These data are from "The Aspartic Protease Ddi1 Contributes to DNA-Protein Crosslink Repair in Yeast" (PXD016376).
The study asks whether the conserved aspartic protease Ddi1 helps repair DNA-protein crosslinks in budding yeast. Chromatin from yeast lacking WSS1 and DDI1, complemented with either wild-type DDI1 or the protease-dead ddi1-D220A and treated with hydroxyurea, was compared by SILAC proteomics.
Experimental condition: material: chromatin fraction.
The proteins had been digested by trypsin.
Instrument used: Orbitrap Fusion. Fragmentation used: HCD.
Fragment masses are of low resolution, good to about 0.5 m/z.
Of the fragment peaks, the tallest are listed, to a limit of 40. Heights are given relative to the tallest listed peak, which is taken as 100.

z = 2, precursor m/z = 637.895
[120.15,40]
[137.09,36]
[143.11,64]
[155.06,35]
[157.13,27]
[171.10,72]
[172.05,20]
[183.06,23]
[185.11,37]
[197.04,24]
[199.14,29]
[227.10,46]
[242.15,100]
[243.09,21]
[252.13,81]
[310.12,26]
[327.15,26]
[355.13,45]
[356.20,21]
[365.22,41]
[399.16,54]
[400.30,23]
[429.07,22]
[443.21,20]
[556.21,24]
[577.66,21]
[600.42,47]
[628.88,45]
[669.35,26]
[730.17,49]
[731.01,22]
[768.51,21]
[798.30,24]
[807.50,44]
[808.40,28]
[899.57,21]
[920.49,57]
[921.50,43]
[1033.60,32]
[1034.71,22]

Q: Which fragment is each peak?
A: 155.06 -> y1+, 252.13 -> y2+, 365.22 -> y3+, 807.50 -> y7+, 920.49 -> y8+, 1033.60 -> y9+, 171.10 -> b2+, 242.15 -> b3+, 355.13 -> b4+, 137.09 -> y1-H2O+, 143.11 -> a2+, 327.15 -> a4+, 628.88 -> parent-H2O++, 808.40 -> y7+ iso1, 921.50 -> y8+ iso1, 1034.71 -> y9+ iso1

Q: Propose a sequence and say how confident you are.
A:
  GLALLDDIVLPK(+8.01) (firm)

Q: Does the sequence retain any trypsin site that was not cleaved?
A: There are none.

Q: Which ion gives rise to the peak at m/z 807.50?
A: That peak, m/z 807.50, is y7+: the last 7 residues (DDIVLPK), charge 1+.

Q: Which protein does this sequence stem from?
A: Inclusion body clearance protein IML2 (IML2, P47031), residues 640 to 651.

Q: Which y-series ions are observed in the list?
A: y1, y2, y3, y7, y8 and y9.